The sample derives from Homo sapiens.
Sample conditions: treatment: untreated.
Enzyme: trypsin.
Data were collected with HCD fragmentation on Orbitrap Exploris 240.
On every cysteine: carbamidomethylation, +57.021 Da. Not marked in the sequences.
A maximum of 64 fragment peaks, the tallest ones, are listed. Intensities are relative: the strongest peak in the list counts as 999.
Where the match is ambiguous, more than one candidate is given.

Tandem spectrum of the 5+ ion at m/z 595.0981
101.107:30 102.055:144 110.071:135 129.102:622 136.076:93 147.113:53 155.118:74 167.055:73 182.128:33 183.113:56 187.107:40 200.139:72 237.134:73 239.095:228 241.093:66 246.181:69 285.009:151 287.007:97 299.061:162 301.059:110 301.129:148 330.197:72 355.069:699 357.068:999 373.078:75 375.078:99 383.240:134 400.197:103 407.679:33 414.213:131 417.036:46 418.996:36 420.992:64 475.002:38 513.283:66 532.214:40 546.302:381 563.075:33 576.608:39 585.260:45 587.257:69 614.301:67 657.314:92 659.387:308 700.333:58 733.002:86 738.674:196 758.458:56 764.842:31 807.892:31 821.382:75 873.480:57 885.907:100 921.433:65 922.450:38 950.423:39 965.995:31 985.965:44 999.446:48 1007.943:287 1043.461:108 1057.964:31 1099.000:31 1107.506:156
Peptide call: KAPSRDEPCSSTSRPALEEDVIYHVK 0.90
PTMs: only the fixed ones; Calculated mass: 2970.4505 Da; Mass error: +1.2 ppm; Bond coverage: 12 of 25; Protein's organism: Homo sapiens; Precursor neutral mass: 2970.454 Da; Order not shown by the fragments: K1-A2, P3-C9, S10-A16
Explained peaks: 147.113 -> y1 | 246.181 -> y2 | 383.240 -> y3 | 546.302 -> y4 | 659.387 -> y5 | 330.197 -> y5^2+ | 758.458 -> y6 | 873.480 -> y7 | 965.995 -> y17^2+ | 200.139 -> b2 | 576.608 -> b16^3+ | 614.301 -> b17^3+ | 657.314 -> b18^3+ | 700.333 -> b19^3+ | 1107.506 -> b20^2+ | 738.674 -> b20^3+ | 129.102 -> y1-18 | 182.128 -> b2-18 | 183.113 -> b2-17 | 1099.000 -> b20-17^2+ | 101.107 -> a1 | 400.197 -> int(YHV) | 414.213 -> int(IYH) | 513.283 -> int(VIYH) | 585.260 -> int(PSRDE) | 102.055 -> E immonium | 110.071 -> H immonium | 136.076 -> Y immonium